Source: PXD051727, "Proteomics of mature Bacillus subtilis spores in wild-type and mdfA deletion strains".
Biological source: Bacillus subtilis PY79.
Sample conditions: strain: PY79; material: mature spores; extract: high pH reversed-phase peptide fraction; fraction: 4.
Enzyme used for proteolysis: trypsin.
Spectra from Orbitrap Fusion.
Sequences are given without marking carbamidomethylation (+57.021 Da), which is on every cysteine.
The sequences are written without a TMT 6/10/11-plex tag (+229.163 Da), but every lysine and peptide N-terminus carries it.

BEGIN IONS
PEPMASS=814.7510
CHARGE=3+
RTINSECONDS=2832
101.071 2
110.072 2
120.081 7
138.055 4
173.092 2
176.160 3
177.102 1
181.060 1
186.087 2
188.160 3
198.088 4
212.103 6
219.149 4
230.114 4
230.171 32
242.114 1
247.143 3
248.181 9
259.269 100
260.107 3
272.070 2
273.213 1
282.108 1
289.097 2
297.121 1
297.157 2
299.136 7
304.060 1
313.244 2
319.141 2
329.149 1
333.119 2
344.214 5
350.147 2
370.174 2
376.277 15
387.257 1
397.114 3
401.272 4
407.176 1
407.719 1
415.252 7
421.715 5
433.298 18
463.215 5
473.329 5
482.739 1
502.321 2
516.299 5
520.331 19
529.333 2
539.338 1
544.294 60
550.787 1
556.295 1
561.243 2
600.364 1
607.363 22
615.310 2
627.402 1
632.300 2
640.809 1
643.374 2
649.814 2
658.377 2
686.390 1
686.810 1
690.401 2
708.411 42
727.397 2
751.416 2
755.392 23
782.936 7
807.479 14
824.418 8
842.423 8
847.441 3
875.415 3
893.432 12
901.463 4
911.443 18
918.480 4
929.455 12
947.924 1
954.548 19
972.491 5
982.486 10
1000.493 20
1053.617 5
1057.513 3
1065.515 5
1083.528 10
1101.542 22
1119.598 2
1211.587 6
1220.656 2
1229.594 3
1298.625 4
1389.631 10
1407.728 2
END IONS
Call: NAEPNSSATQCVFVTSSGK 99%
Modified residues: only the fixed ones
Monoisotopic mass: 2441.2262 Da
Order taken from the database: P4-N5
Ions assigned: 376.277 y1+ +K; 433.298 y2+ +G; 520.331 y3+ +S; 607.363 y4+ +S; 708.411 y5+ +T; 807.479 y6+ +V; 954.548 y7+ +F; 1053.617 y8+ +V; 344.214 b1+ +N; 415.252 b2+ +A; 544.294 b3+ +E; 755.392 b5+ +PN; 842.423 b6+ +S; 929.455 b7+ +S; 1000.493 b8+ +A; 1101.542 b9+ +T; 1229.594 b10+ +Q; 1389.631 b11+ +C; 502.321 y3-H2O+; 690.401 y5-H2O+; 824.418 b6-H2O+; 911.443 b7-H2O+; 982.486 b8-H2O+; 1083.528 b9-H2O+; 1211.587 b10-H2O+; 387.257 a2+; 516.299 a3+; 727.397 a5+; 901.463 a7+; 972.491 a8+; 173.092 int AT; 212.103 int PN; 219.149 int VF-CO; 230.114 int TQ; 247.143 int VF; 260.107 int CV; 289.097 int QC; 299.136 int PNS; 407.176 int CVF; 101.071 immonium Q; 120.081 immonium F; 230.171 intact tag